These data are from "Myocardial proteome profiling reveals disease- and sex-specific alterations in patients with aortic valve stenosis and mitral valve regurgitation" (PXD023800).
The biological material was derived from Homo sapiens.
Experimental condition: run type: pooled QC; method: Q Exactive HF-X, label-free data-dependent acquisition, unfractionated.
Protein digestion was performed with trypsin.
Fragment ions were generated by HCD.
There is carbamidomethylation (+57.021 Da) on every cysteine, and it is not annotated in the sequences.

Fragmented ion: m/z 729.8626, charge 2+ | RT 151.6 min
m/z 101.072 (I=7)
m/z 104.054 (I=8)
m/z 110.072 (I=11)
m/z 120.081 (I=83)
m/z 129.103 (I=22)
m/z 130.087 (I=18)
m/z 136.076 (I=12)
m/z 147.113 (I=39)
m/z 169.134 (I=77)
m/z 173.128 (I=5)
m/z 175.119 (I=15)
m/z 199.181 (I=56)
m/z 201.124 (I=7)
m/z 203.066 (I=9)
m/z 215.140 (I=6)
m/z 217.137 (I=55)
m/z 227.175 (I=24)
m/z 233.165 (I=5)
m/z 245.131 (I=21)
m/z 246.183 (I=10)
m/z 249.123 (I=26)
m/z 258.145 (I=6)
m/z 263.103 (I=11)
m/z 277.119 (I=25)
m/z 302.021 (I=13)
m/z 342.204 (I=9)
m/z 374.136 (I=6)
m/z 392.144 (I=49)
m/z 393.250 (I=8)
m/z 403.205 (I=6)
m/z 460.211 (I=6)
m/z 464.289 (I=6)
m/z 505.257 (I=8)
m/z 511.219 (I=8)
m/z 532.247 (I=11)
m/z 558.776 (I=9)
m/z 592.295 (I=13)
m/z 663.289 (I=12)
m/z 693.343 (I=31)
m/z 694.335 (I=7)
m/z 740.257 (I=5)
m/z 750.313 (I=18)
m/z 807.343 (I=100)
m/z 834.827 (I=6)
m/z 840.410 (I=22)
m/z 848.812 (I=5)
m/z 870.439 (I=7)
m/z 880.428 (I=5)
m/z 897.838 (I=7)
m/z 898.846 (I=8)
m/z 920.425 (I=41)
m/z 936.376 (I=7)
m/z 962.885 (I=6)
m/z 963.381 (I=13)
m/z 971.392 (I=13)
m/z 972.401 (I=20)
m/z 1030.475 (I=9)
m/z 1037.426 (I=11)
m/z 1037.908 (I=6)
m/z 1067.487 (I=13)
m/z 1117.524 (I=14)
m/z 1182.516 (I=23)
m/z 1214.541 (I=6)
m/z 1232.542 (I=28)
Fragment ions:
ion	m/z
y1 +K	147.113
y4 +TQE	505.257
y5 +S	592.295
y6 +T	693.343
y7 +F	840.410
y8 +W[Trp->Kynurenin]	1030.475
y9 +S	1117.524
y10 +D	1232.542
b2 +LL	227.175
b3 +D	342.204
y1-18	129.103
y1-17	130.087
y2-18	258.145
y10-18	1214.541
a2	199.181
Imm-Q	101.072
Imm-F	120.081
Likeliest peptide: LLDSW[Trp->Kynurenin]FTSTQEK, probability 90%
Elemental formula: C65H99N15O23
Share of listed intensity explained: 34%
Bond coverage: 8 of 11
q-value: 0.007
From protein: Protein jagunal homolog 1 (JAGN1, Q8N5M9)
Protein positions: 169-180
Protein's organism: Homo sapiens